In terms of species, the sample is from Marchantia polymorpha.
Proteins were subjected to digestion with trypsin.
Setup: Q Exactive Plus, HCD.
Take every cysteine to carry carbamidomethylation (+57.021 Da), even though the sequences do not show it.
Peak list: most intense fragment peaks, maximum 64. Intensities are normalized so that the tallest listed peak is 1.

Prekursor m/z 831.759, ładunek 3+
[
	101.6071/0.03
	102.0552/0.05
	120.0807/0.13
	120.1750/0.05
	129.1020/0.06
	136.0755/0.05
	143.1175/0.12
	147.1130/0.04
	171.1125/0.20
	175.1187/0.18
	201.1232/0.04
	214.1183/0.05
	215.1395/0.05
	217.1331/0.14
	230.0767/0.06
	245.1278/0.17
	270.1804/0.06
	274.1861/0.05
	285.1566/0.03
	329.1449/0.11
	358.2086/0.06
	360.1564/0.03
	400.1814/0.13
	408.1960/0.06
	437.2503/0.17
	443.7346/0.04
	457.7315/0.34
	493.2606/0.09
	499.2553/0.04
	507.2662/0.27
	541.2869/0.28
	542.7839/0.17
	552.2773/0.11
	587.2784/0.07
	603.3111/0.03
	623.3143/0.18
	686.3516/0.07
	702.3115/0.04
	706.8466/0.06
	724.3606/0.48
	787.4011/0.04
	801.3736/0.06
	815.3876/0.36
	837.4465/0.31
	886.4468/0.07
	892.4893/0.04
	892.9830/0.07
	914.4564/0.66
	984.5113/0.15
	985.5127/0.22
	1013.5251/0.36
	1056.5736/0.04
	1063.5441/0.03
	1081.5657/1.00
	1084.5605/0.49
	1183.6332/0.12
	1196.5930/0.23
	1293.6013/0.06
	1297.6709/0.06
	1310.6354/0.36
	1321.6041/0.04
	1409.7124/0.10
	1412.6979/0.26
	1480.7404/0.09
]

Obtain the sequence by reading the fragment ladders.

A neutral mass of 2492.255 Da follows from the precursor at m/z 831.759 with charge 3+.

The y-ion series, read from the C-terminus, with a start of 19.018 (water plus a proton):
y1 175.1187: +156.1009 = R
y2 274.1861: +99.0674 = V
y3 437.2503: +163.0642 = Y
y4 552.2773: +115.0270 = D
y5 623.3143: +71.0370 = A
y6 724.3606: +101.0463 = T
y7 837.4465: +113.0859 = L/I
y8 984.5113: +147.0648 = F
y9 1081.5657: +97.0544 = P
y10 1196.5930: +115.0273 = D
y11 1310.6354: +114.0424 = N
y12 1409.7124: +99.0770 = V
y13 1480.7404: +71.0280 = A
How far from the last y ion to MH+? 1012.52 = a gap of unknown composition

We read the b series from the N-terminus, starting from a proton (1.007):
b2 201.1232: +200.1159 = a gap that may be L/I + S, or T + V (this step gives no order)
b 587.2784: +386.1552 = a gap of unknown composition
b 686.3516: +99.0732 = V
b 815.3876: +129.0360 = E
b 914.4564: +99.0688 = V
b 1013.5251: +99.0687 = V
b 1084.5605: +71.0354 = A
b 1183.6332: +99.0727 = V
b 1297.6709: +114.0377 = N
b 1412.6979: +115.0270 = D

Reading, N- to C-terminus: (200.1159 Da)(386.1552 Da)VEVVAVNDPFLTADYVR (unresolved stretches are given as masses). Each L may be isoleucine.

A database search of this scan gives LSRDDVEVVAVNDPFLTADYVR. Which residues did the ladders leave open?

The gap of 200.1159 is LS, calculated 200.116.
The gap of 386.1552 is RDD, calculated 386.155.
Calculated mass 2492.255 Da; observed 2492.255 Da.

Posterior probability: 99%
Identified fragments:
102.0552,imm(E)
120.0807,imm(F)
136.0755,imm(Y)
143.1175,int VA-CO
171.1125,int VA
175.1187,y1+
201.1232,b2+
214.1183,int VN
215.1395,int LT
217.1331,int PF-CO
230.0767,int ND
245.1278,int PF
270.1804,int VVA
274.1861,y2+
285.1566,int AVN
329.1449,int VND
360.1564,int DPF
400.1814,int AVND
408.1960,b7++
437.2503,y3+
457.7315,b8++
507.2662,b9++
541.2869,y9++
542.7839,b10++
552.2773,y4+
587.2784,b5+
623.3143,y5+
686.3516,b6+
706.8466,b13++
724.3606,y6+
815.3876,b7+
837.4465,y7+
914.4564,b8+
984.5113,y8+
1013.5251,b9+
1056.5736,a10+
1081.5657,y9+
1084.5605,b10+
1183.6332,b11+
1196.5930,y10+
1293.6013,y11-NH3+
1297.6709,b12+
1310.6354,y11+
1409.7124,y12+
1412.6979,b13+
1480.7404,y13+